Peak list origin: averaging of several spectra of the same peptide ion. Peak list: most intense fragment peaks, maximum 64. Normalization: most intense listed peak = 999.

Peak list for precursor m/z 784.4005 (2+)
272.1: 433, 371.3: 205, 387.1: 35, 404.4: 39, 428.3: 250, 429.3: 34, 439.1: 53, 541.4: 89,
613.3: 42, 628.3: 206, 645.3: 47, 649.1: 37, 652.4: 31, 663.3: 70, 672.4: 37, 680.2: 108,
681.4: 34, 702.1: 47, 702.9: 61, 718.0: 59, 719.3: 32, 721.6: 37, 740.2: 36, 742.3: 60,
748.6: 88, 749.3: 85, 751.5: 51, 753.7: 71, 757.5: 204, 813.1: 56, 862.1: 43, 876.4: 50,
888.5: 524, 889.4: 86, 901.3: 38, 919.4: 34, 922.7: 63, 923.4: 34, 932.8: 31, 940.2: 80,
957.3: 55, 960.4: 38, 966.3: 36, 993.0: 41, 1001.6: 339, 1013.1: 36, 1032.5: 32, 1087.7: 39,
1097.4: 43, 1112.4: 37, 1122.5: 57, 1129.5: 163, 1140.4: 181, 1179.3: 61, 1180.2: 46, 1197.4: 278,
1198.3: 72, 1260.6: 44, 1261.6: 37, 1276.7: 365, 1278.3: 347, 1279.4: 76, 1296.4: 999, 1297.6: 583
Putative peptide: YQFQIMESLGVPR [99%]
PTMs: none | Explained intensity: 72% | Cleavages seen: 11 of 12
Matched peaks: 272.1: y2, 371.3: y3, 428.3: y4, 429.3: y4 isotope, 439.1: b3, 541.4: y5, 628.3: y6, 652.4: a5, 663.3: b5-17, 680.2: b5, 702.9: y12^2+, 757.5: y7, 888.5: y8, 889.4: y8 isotope, 923.4: b7-17, 940.2: b7, 1001.6: y9, 1122.5: b9-18, 1129.5: y10, 1140.4: b9, 1197.4: b10, 1198.3: b10 isotope, 1276.7: y11, 1296.4: b11, 1297.6: b11 isotope

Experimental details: Derived from Schizosaccharomyces pombe. The fragmentation method was CID. MS2 resolution: low (0.5 m/z tolerance).